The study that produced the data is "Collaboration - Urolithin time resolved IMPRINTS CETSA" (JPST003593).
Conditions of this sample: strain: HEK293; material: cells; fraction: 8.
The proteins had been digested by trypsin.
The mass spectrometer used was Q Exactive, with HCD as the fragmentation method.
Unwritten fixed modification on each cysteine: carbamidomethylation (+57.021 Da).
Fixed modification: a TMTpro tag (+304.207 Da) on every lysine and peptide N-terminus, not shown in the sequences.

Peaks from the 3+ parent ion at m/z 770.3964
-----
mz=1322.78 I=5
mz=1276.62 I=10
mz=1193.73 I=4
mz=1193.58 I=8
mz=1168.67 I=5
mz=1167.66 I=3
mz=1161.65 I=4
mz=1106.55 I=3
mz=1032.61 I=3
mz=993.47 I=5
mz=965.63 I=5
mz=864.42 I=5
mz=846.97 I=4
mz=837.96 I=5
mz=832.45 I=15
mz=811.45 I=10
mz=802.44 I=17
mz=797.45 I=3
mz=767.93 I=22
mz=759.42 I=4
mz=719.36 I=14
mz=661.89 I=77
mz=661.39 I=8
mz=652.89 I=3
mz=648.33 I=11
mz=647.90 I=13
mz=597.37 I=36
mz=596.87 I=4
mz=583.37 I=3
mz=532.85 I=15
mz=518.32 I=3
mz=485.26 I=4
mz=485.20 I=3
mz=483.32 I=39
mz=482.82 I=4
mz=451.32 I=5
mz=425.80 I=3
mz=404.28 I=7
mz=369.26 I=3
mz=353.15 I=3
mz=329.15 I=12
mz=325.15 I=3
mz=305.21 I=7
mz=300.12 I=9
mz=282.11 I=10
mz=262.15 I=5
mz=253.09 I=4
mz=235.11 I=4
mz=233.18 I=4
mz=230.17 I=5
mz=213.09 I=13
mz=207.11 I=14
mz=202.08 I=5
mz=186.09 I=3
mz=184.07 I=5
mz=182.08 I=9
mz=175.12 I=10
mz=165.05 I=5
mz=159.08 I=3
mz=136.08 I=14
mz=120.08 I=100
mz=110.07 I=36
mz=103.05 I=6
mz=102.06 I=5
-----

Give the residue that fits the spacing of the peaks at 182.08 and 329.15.
The distance between the peaks is 147.07, which fits the residue mass of phenylalanine (F), 147.07.

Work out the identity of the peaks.
y1 (182.08), y2 (329.15), b1^2 (369.26), b2^2 (425.80), b3 (965.63), b3^2 (483.32), b4^2 (532.85), b5 (1193.73), b5^2 (597.37), b6 (1322.78), b6^2 (661.89), b8^2 (767.93), b9^2 (811.45), b10^2 (846.97), y4-H2O (485.20), b6-H2O^2 (652.89), b8-NH3^2 (759.42), b9-H2O^2 (802.44), b10-H2O^2 (837.96), int. SA (159.08), int. NS-H2O (184.07), int. AN (186.09), int. NS (202.08), int. SF-CO (207.11), int. PD (213.09), int. SF (235.11), int. PDS-H2O (282.11), int. PDS (300.12), imm E (102.06), imm F (120.08), imm Y (136.08), tag ion (305.21)

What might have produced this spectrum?
KLDVEEPDSANSSFY
Reliability: high, 99%
Could also be: none

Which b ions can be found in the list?
b1, b2, b3, b4, b5, b6, b8, b9 and b10.

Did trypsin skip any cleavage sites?
1 (after K1).

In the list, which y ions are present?
y1 and y2.